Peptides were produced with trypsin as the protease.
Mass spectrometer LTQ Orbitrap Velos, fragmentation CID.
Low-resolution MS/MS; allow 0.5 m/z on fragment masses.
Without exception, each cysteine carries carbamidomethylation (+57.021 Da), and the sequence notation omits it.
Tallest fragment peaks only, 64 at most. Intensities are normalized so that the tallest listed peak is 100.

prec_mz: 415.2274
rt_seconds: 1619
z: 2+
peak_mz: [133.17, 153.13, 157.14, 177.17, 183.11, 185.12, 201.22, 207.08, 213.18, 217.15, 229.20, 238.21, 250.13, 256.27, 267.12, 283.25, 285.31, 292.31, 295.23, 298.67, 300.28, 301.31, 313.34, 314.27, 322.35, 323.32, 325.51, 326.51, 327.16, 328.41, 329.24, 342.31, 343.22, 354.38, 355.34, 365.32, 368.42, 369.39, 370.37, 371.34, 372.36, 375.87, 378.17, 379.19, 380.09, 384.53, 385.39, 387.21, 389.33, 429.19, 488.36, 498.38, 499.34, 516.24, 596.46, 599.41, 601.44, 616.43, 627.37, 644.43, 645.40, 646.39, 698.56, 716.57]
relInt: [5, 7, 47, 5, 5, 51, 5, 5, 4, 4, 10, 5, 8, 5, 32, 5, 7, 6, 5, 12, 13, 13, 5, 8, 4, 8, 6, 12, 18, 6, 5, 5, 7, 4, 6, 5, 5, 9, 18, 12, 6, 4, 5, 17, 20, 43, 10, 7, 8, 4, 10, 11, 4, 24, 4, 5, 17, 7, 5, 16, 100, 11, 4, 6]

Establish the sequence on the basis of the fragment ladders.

A precursor at m/z 415.2274 with charge 2+ means a neutral mass of 828.440 Da.

Starting from water plus a proton (19.018), the y series reads from the C-terminus:
y(n) 153.13: +134.11 = an unassigned stretch
y(n) 300.28: +147.15 = F
y(n) 429.19: +128.91 = E
y(n) 516.24: +87.05 = S
y(n) 645.40: +129.16 = E
MH+ minus the last y ion: 184.05 = possibly A + L/I, or P + S

b series read N-terminus first; origin at a proton (1.007):
b2 185.12: +184.11 = possibly A + L/I, or P + S
b3 314.27: +129.15 = E

So far the sequence reads {184.11}ESEF{134.11}, with masses in place of the unread parts.

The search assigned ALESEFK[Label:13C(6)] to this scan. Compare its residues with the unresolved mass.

The gap of 184.11 is AL, calculated 184.121.
The gap of 134.11 is K[Label:13C(6)], calculated 134.115.
Whole peptide: calculated 828.432 Da, measured 828.440.

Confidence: high
Peak assignments:
153.13  y1
300.28  y2
429.19  y3
516.24  y4
645.40  y5
323.32  y5++
185.12  b2
314.27  b3
283.25  y2-NH3
498.38  y4-H2O
627.37  y5-H2O
157.14  a2
646.39  y5 isotope